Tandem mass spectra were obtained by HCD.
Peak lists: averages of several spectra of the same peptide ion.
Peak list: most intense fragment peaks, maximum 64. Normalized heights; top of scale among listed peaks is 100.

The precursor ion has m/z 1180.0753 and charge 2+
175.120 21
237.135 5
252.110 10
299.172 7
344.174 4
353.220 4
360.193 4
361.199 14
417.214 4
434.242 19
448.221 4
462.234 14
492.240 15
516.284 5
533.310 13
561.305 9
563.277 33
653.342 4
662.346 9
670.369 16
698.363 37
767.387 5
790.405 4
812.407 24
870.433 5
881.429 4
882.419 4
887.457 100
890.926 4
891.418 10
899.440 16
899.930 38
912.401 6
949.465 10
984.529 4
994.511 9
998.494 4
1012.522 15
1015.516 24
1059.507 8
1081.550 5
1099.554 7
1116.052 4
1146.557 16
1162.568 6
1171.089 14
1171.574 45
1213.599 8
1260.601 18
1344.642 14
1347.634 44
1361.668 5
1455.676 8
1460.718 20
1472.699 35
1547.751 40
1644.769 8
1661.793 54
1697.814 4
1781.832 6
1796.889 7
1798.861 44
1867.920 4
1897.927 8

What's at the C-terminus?
Arginine (R)

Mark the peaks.
y1 at 175.120, int. VH at 237.135, int. HN at 252.110, b4 at 299.172, y2-NH3 at 344.174, y2 at 361.199, a5 at 434.242, b5 at 462.234, y3 at 492.240, a6 at 533.310, b6 at 561.305, y4 at 563.277, y5 at 662.346, a7 at 670.369, b7 at 698.363, y6 at 790.405, b8 at 812.407, y7-NH3 at 870.433, b9-H2O at 881.429, b9-NH3 at 882.419, y7 at 887.457, y15-H2O++ at 890.926, y15-NH3++ at 891.418, b9 at 899.440, y15++ at 899.930, y16++ at 949.465, a10 at 984.529, b10-H2O at 994.511, y8-NH3 at 998.494, b10 at 1012.522, y8 at 1015.516, y18++ at 1059.507, b11-H2O at 1081.550, b11 at 1099.554, y19++ at 1116.052, y9 at 1146.557, prec-NH3++ at 1171.574, b12 at 1213.599, y10 at 1260.601, b13 at 1344.642, y11 at 1347.634, b14-NH3 at 1455.676, y12 at 1460.718, b14 at 1472.699, y13 at 1547.751, y14-NH3 at 1644.769, y14 at 1661.793, b16 at 1697.814, y15-NH3 at 1781.832, b17 at 1796.889, y15 at 1798.861, b18 at 1867.920, y16 at 1897.927

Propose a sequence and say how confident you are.
- AGLGYVHNSLSNMQPQVAMWR, secure

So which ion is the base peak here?
The peak at m/z 887.457 is y7: the last 7 residues (PQVAMWR), charge 1+.

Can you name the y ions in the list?
y1, y2, y3, y4, y5, y6, y7, y8, y9, y10, y11, y12, y13, y14, y15, y16, y18 and y19.

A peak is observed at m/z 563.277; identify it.
m/z 563.277 is due to y4, that is, the last 4 residues (AMWR), charge 1+.

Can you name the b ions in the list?
b4, b5, b6, b7, b8, b9, b10, b11, b12, b13, b14, b16, b17 and b18.